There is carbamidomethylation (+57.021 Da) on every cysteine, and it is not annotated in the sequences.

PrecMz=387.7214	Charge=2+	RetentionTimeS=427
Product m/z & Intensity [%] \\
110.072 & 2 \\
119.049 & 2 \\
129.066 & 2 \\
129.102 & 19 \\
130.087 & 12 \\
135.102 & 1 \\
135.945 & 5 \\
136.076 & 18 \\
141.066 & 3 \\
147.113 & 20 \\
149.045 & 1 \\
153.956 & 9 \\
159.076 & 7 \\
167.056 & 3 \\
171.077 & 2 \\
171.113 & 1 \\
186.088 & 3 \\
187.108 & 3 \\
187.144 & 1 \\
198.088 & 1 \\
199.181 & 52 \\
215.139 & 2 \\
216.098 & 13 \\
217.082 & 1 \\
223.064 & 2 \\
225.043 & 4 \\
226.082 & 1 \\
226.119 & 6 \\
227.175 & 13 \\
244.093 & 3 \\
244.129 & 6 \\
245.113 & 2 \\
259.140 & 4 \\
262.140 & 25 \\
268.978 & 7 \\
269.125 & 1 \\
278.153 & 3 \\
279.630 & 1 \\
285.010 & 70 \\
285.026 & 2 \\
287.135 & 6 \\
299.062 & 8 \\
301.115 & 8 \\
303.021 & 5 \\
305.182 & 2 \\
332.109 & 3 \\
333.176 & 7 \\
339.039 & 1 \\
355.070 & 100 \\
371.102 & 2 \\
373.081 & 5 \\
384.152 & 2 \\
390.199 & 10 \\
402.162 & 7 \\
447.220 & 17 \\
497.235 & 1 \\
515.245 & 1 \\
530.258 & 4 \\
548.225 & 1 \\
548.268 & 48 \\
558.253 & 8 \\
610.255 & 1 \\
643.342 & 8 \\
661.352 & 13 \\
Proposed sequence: ILTGGADK [confident]
Chemical formula: C33H59N9O12
Theoretical neutral mass: 773.4283 Da
Intensity explained: 48%
Cleavages seen: 7 of 7
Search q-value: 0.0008
Protein match: Pre-mRNA-processing factor 19 (Prpf19, Q99KP6)
Organism: Mus musculus
Observed mass: 773.428 Da
Order taken from the database: none
Annotated peaks: 147.113 = y1, 262.140 = y2, 333.176 = y3, 390.199 = y4, 447.220 = y5, 548.268 = y6, 661.352 = y7, 227.175 = b2, 129.102 = y1-H2O, 130.087 = y1-NH3, 244.129 = y2-H2O, 245.113 = y2-NH3, 530.258 = y6-H2O, 643.342 = y7-H2O, 199.181 = a2, 186.088 = internal GGA, 198.088 = internal TGG-H2O, 216.098 = internal TGG, 244.093 = internal GAD, 287.135 = internal TGGA, 301.115 = internal GGAD

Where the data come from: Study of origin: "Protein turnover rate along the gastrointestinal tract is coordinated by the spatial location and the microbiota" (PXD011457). The sample material stems from Mus musculus. Sample details: fraction: SAX fraction pH 3. Proteins were proteolysed with trypsin. The method of fragmentation was HCD.